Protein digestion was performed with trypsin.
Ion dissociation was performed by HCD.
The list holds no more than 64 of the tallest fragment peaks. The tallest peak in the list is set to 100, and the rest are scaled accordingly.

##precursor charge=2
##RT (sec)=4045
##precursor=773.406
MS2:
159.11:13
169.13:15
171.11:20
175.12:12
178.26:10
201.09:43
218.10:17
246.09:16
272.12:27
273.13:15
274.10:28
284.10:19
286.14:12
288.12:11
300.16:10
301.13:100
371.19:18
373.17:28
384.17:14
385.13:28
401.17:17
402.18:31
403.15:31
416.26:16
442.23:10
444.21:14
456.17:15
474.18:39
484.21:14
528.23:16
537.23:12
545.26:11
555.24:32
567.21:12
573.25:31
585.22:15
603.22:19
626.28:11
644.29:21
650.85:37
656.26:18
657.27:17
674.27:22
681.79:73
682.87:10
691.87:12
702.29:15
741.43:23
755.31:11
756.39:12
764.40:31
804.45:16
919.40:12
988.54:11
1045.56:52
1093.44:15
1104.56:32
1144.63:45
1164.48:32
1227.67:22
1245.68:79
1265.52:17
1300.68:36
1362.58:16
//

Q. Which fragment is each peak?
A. 175.12: y(1) +R, 416.26: y(3) +LQ, 988.54: y(9), 1045.56: y(10) +G, 1144.63: y(11) +V, 1245.68: y(12) +T, 691.87: y(13)^2 +H, 301.13: b(2) +YH, 402.18: b(3) +T, 1227.67: y(12)-H2O, 682.87: y(13)-H2O^2, 384.17: b(3)-H2O, 273.13: a(2), 764.40: p-H2O^2

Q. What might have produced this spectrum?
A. YHTVGSATVVDLQR
Conf.: 0.99

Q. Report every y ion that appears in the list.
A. y1, y3, y9, y10, y11, y12 and y13.

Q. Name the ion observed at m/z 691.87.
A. m/z 691.87: y(13)^2, the last 13 residues (HTVGSATVVDLQR), charge 2+.